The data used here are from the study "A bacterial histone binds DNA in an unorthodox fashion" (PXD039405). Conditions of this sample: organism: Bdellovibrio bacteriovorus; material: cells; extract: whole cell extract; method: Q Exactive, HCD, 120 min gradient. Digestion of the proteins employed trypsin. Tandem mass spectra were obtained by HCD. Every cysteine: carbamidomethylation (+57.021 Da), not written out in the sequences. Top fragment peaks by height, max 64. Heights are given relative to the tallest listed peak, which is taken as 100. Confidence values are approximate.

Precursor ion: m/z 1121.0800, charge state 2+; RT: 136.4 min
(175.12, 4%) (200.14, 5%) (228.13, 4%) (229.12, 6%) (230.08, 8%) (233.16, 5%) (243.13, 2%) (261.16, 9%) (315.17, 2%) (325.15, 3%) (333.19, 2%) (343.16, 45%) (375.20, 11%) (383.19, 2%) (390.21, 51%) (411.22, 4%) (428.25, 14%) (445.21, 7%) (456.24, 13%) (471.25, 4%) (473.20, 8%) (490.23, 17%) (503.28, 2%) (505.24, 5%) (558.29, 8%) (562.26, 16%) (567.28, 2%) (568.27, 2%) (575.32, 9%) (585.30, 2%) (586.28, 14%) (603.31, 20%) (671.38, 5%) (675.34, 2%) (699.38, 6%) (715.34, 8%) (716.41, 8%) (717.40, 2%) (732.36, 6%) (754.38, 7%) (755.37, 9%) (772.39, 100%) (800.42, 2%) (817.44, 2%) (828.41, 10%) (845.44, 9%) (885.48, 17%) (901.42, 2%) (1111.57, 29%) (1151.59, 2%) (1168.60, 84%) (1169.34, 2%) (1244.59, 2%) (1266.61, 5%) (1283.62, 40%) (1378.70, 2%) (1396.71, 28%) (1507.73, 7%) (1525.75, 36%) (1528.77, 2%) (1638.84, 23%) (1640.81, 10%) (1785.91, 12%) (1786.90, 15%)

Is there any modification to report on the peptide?
Modifications to report: none.

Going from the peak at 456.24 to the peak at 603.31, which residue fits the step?
With a residue mass of 147.07, phenylalanine (F) matches the gap of 147.07.

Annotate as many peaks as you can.
175.12 y1 +R | 333.19 y3 +SA | 390.21 y4 +G | 505.24 y5 +D | 562.26 y6 +G | 675.34 y7 +I | 772.39 y8 +P | 885.48 y9 +I | 1111.57 y11 +PE | 1168.60 y12 +G | 1283.62 y13 +D | 1396.71 y14 +L | 1525.75 y15 +E | 1638.84 y16 +I | 1785.91 y17 +F | 229.12 b2 +ID | 343.16 b3 +N | 456.24 b4 +L | 603.31 b5 +F | 845.44 b7 +IE | 754.38 y8-18 | 755.37 y8-17 | 1266.61 y13-17 | 1378.70 y14-18 | 1507.73 y15-18 | 325.15 b3-18 | 585.30 b5-18 | 586.28 b5-17 | 699.38 b6-17 | 828.41 b7-17 | 315.17 a3 | 428.25 a4 | 817.44 a7 | 200.14 internal NL-28 | 228.13 internal NL | 230.08 internal DN | 233.16 internal LF-28 | 243.13 internal IE | 261.16 internal LF | 375.20 internal NLF | 383.19 internal LDGP | 490.23 internal DNLF | 503.28 internal LFIE | 1786.90 y17 isotope

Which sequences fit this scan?
IDNLFIELDGPEIPIGDGSAR [fairly high]

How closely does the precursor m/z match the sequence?
The m/z calculates to 1121.0735, so the error is +5.8 ppm.

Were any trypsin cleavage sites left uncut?
The peptide contains none.

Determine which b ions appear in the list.
b2, b3, b4, b5 and b7.